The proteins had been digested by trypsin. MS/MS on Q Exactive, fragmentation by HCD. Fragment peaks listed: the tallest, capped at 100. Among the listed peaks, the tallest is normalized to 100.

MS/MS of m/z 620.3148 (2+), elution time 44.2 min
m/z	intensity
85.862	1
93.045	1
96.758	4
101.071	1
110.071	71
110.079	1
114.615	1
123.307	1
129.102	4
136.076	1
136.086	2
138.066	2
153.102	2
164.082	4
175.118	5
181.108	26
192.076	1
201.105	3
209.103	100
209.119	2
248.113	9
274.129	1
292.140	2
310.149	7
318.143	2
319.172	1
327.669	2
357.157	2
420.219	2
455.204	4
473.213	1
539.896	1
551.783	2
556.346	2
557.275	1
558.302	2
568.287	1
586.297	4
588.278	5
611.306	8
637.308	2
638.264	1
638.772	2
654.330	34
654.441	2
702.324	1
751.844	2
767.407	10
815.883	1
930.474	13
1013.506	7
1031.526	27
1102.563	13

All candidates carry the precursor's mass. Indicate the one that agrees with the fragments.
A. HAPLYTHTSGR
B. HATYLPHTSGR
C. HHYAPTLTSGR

B
Totals of matched b and y ions: 8 for A, 15 for B and 5 for C.

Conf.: 99%
Marked peaks:
110.071	immonium H
136.076	immonium Y
175.118	y1
181.108	a2
209.103	b2
292.140	b3-H2O
310.149	b3
319.172	y3
327.669	y6^2+
420.219	y4
455.204	b4-H2O
473.213	b4
551.783	y10^2+
557.275	y5
558.302	a5
568.287	b5-H2O
586.297	b5
611.306	p-H2O^2+
637.308	y6-NH3
654.330	y6
767.407	y7
930.474	y8
1013.506	y9-H2O
1031.526	y9
1102.563	y10